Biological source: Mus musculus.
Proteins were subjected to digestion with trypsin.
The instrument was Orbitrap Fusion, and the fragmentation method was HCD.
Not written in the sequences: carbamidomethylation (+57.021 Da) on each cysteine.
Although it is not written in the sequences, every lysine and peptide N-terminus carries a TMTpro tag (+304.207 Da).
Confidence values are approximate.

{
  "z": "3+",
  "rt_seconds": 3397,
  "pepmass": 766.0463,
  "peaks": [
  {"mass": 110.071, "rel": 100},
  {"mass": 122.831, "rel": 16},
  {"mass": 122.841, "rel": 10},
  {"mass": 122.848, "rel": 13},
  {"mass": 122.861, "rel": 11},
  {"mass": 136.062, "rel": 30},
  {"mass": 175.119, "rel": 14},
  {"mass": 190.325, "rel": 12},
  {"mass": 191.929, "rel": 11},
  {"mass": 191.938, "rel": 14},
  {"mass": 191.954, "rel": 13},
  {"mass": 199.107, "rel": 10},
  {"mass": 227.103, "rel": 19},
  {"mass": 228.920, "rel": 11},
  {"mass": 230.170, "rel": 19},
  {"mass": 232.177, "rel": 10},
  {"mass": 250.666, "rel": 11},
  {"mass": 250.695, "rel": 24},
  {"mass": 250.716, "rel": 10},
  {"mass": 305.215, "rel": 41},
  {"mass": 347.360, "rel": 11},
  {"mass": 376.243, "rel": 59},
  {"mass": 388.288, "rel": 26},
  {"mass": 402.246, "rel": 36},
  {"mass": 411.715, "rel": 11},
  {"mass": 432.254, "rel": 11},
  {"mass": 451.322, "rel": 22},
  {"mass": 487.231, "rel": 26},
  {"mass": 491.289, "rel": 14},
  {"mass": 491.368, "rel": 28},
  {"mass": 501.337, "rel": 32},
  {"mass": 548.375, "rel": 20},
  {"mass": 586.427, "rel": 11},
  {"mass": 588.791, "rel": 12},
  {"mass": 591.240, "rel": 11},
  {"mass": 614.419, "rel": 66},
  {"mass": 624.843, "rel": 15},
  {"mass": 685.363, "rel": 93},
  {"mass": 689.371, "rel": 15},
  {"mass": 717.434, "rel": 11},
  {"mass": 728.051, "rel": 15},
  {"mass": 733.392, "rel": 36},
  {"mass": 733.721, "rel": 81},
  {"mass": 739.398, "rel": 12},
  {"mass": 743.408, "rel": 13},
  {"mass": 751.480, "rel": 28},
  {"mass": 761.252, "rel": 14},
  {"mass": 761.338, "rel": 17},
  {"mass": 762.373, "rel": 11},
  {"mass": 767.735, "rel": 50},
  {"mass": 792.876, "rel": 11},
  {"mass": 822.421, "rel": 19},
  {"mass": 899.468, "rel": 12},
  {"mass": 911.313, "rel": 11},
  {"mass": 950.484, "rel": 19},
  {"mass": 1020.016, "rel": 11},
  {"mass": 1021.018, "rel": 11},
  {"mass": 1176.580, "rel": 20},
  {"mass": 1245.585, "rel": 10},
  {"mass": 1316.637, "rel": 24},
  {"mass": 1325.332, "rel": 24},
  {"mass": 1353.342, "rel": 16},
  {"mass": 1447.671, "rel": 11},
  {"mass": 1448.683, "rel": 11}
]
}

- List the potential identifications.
  PVLHMAS(ph)PEQHPADLNR, high

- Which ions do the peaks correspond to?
  175.12 [y1], 402.25 [y3], 685.36 [y6], 822.42 [y7], 411.72 [y7 2+], 950.48 [y8], 1176.58 [y10], 588.79 [y10 2+], 501.34 [b2], 614.42 [b3], 751.48 [b4], 376.24 [b4 2+], 1316.64 [y12-H3PO4], 1447.67 [y13-H3PO4], 792.88 [y14-H3PO4 2+], 624.84 [b9-H3PO4 2+], 586.43 [a3], 733.39 [precursor-H3PO4 3+], 199.11 [internal-PE-CO], 227.10 [internal-PE], 110.07 [H immonium], 305.22 [whole tag], 733.72 [precursor-H3PO4 3+ 13C], 1448.68 [y13-H3PO4 13C]

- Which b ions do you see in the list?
  b2, b3 and b4.

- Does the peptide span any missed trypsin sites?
  None.

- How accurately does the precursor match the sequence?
  That is an error of +0.6 ppm, since the calculated m/z is 766.0458.

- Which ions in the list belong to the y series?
  y1, y3, y6, y7, y8 and y10.